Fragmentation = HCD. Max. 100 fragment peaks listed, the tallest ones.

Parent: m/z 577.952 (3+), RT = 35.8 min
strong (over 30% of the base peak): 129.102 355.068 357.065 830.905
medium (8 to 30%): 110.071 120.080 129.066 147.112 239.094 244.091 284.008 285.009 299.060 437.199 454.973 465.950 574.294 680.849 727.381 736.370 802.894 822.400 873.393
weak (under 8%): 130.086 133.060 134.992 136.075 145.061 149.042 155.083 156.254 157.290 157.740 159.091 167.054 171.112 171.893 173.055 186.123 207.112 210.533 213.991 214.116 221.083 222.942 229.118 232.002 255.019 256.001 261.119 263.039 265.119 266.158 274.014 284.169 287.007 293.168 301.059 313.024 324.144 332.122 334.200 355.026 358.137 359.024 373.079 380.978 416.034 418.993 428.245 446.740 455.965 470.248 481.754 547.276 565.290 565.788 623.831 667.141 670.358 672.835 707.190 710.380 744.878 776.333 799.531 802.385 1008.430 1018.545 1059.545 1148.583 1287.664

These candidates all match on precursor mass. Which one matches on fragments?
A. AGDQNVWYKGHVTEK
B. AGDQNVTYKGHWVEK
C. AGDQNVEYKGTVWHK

C, that is, AGDQNVEYKGTVWHK.

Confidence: almost certain, 99%
Interpreted peaks:
- 147.11: y1
- 284.17: y2
- 470.25: y3
- 670.36: y5
- 727.38: y6
- 428.25: y7²⁺
- 1018.55: y8
- 574.29: y9²⁺
- 623.83: y10²⁺
- 680.85: y11²⁺
- 744.88: y12²⁺
- 802.39: y13²⁺
- 830.91: y14²⁺
- 129.07: b2
- 244.09: b3
- 129.10: y1-H2O
- 130.09: y1-NH3
- 266.16: y2-H2O
- 565.29: y9-H2O²⁺
- 565.79: y9-NH3²⁺
- 736.37: y12-NH3²⁺
- 822.40: y14-NH3²⁺
- 110.07: imm. H
- 136.08: imm. Y
- 159.09: imm. W